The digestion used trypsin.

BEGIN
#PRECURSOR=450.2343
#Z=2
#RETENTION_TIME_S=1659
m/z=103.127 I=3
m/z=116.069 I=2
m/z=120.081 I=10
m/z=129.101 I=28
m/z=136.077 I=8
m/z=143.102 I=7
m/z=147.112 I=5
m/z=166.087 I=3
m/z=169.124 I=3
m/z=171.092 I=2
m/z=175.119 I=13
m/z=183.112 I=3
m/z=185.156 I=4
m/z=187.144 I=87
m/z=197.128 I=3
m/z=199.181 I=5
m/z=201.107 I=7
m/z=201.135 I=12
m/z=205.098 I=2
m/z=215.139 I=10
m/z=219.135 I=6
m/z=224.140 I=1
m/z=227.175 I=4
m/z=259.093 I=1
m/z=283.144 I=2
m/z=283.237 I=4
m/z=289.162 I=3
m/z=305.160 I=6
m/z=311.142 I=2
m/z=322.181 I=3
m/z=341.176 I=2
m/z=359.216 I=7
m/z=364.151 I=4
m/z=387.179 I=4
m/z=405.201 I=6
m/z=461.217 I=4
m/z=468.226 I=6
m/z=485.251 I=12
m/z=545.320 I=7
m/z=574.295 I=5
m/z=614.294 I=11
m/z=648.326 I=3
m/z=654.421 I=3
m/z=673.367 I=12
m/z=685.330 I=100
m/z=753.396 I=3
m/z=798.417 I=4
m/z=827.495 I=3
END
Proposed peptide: TIAEYFR 0.50; or TLAEYFR 0.50
The I/L forms fit the peaks equally well.
Precursor neutral mass: 898.454 Da
Assigned peaks, assuming the first:
| m/z | ion |
|---|---|
| 685.330 | y5 |
| 187.144 | a2 |
| 175.119 | y1 |
| 485.251 | y3 |
| 614.294 | y4 |
| 215.139 | b2 |
| 120.081 | imm F |
| 136.077 | imm Y |
| 305.160 | y2-NH3 |
| 468.226 | y3-NH3 |
| 364.151 | AEY internal |
| 798.417 | y6 |
| 197.128 | b2-H2O |